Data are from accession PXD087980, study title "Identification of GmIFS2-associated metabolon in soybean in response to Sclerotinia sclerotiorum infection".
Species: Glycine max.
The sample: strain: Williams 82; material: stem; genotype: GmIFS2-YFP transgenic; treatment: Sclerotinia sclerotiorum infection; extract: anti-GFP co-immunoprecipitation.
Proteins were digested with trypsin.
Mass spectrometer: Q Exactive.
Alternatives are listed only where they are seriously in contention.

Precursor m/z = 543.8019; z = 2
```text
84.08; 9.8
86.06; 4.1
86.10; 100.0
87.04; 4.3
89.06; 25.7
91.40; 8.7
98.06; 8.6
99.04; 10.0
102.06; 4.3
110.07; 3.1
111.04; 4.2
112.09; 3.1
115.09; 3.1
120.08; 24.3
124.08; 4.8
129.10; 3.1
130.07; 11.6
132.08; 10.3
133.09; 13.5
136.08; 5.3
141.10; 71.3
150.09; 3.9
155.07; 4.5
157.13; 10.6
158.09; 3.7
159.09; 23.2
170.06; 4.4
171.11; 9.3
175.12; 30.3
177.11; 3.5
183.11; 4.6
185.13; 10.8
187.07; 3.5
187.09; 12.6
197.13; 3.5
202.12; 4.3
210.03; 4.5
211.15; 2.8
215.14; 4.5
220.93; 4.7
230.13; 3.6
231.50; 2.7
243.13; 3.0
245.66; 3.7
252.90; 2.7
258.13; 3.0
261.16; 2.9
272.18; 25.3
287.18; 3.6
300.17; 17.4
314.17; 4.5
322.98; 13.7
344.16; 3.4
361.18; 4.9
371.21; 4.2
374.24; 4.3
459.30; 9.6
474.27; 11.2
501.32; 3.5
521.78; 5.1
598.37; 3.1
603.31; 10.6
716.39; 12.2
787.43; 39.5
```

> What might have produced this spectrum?
LWALEIGER
Reliability: 99%

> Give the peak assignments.
86.10 immonium L/I | 102.06 immonium E | 112.09 immonium R-NH3 | 157.13 int(AL-CO) | 158.09 y1-NH3 | 159.09 immonium W | 171.11 int(IG) | 175.12 y1 | 185.13 int(AL) | 187.07 int(GE) | 215.14 int(LE-CO) | 230.13 int(WA-CO) | 243.13 int(LE) | 258.13 int(WA) | 272.18 a2 | 300.17 b2 | 314.17 int(ALE) | 344.16 y3-NH3 | 361.18 y3 | 371.21 b3 | 474.27 y4 | 603.31 y5 | 716.39 y6 | 787.43 y7

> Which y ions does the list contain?
y1, y3, y4, y5, y6 and y7.

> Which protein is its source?
Uncharacterized protein (LOC100798079, I1L4J2), residues 195 to 203 (shared; other genes: 1).

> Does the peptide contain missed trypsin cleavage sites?
Count: 0.